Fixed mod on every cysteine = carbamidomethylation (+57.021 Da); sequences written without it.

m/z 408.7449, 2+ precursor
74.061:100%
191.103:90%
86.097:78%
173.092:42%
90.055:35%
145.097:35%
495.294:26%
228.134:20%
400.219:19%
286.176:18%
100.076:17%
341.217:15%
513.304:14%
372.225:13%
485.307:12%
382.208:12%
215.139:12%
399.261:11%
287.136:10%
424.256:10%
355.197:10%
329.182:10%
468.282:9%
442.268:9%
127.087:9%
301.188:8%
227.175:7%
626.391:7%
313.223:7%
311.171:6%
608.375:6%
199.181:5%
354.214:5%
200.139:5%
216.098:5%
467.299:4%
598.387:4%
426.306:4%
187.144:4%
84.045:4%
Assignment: ATGGILLTA
Reliability: 0.99
Next best: -
Modified residues: none
Formula: C36H65N9O12
Error: -0.0 ppm
Cleavages seen: 6 of 8
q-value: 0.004
Protein match: Phosphoglucomutase (SMACR_04221, A0A8S8ZTC5)
Measured neutral mass: 815.475 Da
Residues the ladder does not order: A1-T2
Interpreted peaks:
ion	m/z
Imm-T	74.061
Imm-L/I	86.097
y1	90.055
a2	145.097
b2	173.092
int. LT-CO	187.144
y2	191.103
int. IL-CO	199.181
int. LT	215.139
int. TGG	216.098
int. IL	227.175
int. GGI	228.134
y3-H2O	286.176
b4	287.136
int. TGGI	329.182
int. GGIL	341.217
a5	372.225
b5-H2O	382.208
y4-H2O	399.261
b5	400.219
a6	485.307
b6-H2O	495.294
b6	513.304
b7-H2O	608.375
b7	626.391

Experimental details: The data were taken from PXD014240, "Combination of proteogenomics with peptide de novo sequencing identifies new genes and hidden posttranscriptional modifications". Sample: Sordaria macrospora. Sample conditions: strain: R19027 (wild type); genotype: wild type; genome: PRJNA391581; material: mycelium; time: 7 days; medium: BMM liquid medium; method: trypsin digestion, pH 8. Cleaved with trypsin.